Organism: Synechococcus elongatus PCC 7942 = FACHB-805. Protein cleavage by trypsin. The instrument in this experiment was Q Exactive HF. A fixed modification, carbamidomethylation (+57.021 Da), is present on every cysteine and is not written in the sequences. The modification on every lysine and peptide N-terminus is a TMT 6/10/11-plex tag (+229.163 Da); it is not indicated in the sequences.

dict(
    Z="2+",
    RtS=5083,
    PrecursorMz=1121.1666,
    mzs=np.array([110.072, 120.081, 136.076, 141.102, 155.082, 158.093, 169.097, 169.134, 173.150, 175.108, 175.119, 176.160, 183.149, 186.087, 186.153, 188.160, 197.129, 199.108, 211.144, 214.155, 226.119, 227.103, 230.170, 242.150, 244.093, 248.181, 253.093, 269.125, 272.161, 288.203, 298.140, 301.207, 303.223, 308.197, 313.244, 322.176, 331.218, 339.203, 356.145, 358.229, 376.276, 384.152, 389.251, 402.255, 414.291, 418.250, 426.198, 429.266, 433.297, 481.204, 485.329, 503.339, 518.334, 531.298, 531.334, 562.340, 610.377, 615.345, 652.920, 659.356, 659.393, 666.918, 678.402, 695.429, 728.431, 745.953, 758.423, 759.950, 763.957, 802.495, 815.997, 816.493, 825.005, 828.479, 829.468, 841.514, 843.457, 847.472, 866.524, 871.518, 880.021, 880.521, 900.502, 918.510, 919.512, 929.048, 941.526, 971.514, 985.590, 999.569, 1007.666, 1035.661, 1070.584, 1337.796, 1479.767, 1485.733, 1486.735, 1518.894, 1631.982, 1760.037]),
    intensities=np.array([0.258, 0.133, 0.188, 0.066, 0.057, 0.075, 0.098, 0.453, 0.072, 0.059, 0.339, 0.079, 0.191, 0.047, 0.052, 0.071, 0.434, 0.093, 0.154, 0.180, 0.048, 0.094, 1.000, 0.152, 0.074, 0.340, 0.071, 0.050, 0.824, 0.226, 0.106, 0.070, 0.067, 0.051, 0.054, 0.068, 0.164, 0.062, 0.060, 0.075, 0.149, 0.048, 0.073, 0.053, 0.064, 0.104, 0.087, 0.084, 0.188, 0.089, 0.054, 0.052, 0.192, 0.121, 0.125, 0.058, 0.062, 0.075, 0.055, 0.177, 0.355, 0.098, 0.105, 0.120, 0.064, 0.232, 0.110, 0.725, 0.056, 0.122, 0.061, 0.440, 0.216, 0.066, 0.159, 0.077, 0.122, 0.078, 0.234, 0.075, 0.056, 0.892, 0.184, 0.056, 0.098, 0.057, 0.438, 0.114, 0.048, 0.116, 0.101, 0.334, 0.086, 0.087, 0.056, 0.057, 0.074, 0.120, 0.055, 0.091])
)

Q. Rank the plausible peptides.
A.
- TSIFKPSLGELQPLPVG (0.99)

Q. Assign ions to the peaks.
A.
* 175.108 = y2
* 272.161 = y3
* 331.218 = b1
* 418.250 = b2
* 531.334 = b3
* 678.402 = b4
* 1035.661 = b5
* 666.918 = b8++
* 695.429 = b9++
* 1518.894 = b10
* 759.950 = b10++
* 1631.982 = b11
* 816.493 = b11++
* 1760.037 = b12
* 880.521 = b12++
* 929.048 = b13++
* 985.590 = b14++
* 871.518 = b12-H2O++
* 303.223 = a1
* 503.339 = a3
* 1007.666 = a5
* 308.197 = internal-PLP
* 339.203 = internal-LQP
* 120.081 = immonium F
* 230.170 = tag ion

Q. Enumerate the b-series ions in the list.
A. b1, b2, b3, b4, b5, b8, b9, b10, b11, b12, b13 and b14.

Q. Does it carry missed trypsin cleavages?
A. No missed sites.

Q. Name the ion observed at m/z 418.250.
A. At m/z 418.250: b2, corresponding to the first 2 residues (TS), charge 1+.

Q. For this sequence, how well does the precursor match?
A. Computed m/z 1121.1666, giving 0.0 ppm error.